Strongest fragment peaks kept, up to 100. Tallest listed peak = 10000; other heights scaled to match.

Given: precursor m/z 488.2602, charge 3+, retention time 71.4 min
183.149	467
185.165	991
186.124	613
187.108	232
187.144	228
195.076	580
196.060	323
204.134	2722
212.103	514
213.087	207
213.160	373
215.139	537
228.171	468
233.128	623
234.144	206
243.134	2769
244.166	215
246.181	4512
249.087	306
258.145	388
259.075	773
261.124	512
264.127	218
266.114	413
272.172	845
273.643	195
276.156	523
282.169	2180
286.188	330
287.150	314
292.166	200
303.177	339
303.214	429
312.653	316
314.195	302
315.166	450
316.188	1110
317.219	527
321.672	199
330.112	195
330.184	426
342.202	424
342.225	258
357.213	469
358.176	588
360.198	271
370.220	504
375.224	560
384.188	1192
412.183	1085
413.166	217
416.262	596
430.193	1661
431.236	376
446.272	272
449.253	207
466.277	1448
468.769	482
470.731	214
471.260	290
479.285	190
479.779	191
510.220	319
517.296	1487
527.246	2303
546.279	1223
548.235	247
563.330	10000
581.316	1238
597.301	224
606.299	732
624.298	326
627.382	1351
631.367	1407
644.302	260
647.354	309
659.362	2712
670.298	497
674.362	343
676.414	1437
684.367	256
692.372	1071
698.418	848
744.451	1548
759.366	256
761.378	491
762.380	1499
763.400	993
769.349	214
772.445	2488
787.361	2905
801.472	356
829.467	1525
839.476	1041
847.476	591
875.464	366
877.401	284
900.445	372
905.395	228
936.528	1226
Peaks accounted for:
mz,ion
303.21,y2 +KR
466.28,y3 +Y
563.33,y4 +P
282.17,y4(2+)
676.41,y5 +L
839.48,y6 +Y
936.53,y7 +P
468.77,y7(2+)
517.30,y8(2+) +P
315.17,b3 +KAD
430.19,b4 +D
527.25,b5 +P
264.13,b5(2+)
624.30,b6 +P
312.65,b6(2+)
787.36,b7 +Y
900.45,b8 +L
286.19,y2-NH3
449.25,y3-NH3
412.18,b4-H2O
413.17,b4-NH3
510.22,b5-NH3
769.35,b7-H2O
759.37,a7
358.18,int. PPY
471.26,int. PPYL
Possible sequences:
* KADDPPYLPYKR (prob. 99%)
Elemental formula: C68H103N17O19
Precursor error: -1.9 ppm
Backbone bonds with an ion: 8 of 11
Protein: Alpha oxoglutarate ferredoxin oxidoreductase, alpha subunit (CT0163, Q8KG07)
Position in protein: 445-456
Taxon: Chlorobaculum tepidum
Neutral mass: 1461.759 Da
Residues whose order the peaks leave open: K1-D3, K11-R12
Apparently also in the isolation window: FRQNLLGK (2+), giving y2 204.13, y3 317.22, b4 546.28, b5 659.36, b6 772.45, b7 829.47

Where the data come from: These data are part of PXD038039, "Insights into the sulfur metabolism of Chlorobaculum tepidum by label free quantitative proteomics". Origin (species): Chlorobaculum tepidum TLS. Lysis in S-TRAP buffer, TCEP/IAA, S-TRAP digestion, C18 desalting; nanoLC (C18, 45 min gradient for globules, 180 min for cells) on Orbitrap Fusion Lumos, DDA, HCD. Recorded for this sample: material: whole cell lysate; time: 40 hours post incubation. The sample was digested using trypsin. Fragmented using HCD.